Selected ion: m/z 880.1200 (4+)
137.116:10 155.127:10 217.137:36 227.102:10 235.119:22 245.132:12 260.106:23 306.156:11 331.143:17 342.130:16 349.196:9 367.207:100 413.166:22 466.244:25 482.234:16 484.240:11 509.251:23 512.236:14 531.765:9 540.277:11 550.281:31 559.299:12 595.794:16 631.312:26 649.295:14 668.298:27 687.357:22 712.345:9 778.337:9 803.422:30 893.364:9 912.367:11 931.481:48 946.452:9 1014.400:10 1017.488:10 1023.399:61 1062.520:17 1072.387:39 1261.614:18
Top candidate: unidentified
Measured neutral mass: 3516.451 Da

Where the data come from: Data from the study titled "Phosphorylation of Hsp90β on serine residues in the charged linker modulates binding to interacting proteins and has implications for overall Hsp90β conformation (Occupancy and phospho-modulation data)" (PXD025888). The biological source of the sample is Homo sapiens. Run on Orbitrap Fusion.